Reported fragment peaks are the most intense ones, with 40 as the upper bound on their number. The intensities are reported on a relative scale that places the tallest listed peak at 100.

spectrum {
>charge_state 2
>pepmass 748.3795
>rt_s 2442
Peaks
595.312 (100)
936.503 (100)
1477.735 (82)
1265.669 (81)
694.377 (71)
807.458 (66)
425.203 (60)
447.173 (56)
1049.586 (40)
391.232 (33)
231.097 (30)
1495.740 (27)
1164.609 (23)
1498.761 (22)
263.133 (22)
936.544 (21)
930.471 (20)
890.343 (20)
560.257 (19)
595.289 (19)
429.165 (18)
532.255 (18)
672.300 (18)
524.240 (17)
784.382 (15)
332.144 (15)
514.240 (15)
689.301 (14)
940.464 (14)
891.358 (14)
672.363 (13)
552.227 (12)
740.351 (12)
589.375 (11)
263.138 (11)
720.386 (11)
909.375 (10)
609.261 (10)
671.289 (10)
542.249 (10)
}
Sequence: TETDLELVGIYDK (near certain, 99%)
Mods: none
Chemical formula: C66H106N14O25
Precursor error: -0.6 ppm
Bond coverage: 8 of 12
Taxon: Caulobacter vibrioides
Observed mass: 1494.744 Da
Order not fixed by the main ion series: T1-E2, G9-I10, Y11-K13
Assignments:
595.312	y5
936.503	y8
1265.669	y11
694.377	y6
807.458	y7
425.203	y3
447.173	b4
1049.586	y9
231.097	b2
1164.609	y10
560.257	b5
429.165	b4-18
332.144	b3
689.301	b6
940.464	b9-18
671.289	b6-18
542.249	b5-18

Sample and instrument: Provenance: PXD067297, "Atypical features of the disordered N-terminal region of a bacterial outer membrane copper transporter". Sample species: Caulobacter vibrioides NA1000. Recorded for this sample: strain: NA1000; medium: PYE. Proteins were digested with trypsin. Instrument used: timsTOF Pro.